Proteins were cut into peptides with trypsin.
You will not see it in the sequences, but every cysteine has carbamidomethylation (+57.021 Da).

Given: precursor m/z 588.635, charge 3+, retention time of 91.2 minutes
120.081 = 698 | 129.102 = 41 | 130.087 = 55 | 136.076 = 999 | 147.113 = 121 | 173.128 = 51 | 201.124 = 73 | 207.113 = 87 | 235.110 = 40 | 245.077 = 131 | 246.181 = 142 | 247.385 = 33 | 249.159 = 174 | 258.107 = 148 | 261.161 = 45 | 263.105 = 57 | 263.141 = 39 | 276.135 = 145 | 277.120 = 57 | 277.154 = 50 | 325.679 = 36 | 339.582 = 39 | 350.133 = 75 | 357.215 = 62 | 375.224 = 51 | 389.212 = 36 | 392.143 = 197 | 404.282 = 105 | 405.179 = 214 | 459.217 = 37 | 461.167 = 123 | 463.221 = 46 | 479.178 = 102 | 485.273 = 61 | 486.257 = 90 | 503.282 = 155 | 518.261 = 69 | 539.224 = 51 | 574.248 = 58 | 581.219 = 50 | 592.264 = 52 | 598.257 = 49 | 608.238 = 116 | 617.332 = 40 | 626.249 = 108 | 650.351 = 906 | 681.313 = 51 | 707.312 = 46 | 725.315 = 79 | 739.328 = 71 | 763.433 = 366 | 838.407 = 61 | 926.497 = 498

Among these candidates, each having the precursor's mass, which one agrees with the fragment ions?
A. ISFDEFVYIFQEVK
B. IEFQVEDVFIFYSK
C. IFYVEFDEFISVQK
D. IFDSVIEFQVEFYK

It is A, ISFDEFVYIFQEVK. Matched fragment ions of the b and y series: 13 for A, 3 for B, 2 for C and 3 for D.

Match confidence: 99%
Ions assigned: 120.081 [immonium F], 129.102 [y1-H2O+], 130.087 [y1-NH3+], 136.076 [immonium Y], 147.113 [y1+], 173.128 [a2+], 201.124 [b2+], 207.113 [internal-SF-CO], 235.110 [internal-SF], 245.077 [internal-DE], 246.181 [y2+], 249.159 [internal-YI-CO], 258.107 [internal-QE], 261.161 [internal-IF], 263.105 [internal-FD], 263.141 [internal-VY], 276.135 [internal-FQ], 277.120 [internal-EF], 277.154 [internal-YI], 325.679 [y5++], 350.133 [internal-SFD], 357.215 [y3-H2O+], 375.224 [y3+], 392.143 [internal-FDE], 405.179 [internal-FQE], 463.221 [b4+], 479.178 [internal-SFDE], 485.273 [y4-H2O+], 486.257 [y4-NH3+], 503.282 [y4+], 518.261 [internal-IFQE], 574.248 [b5-H2O+], 592.264 [b5+], 650.351 [y5+], 739.328 [b6+], 763.433 [y6+], 838.407 [b7+], 926.497 [y7+]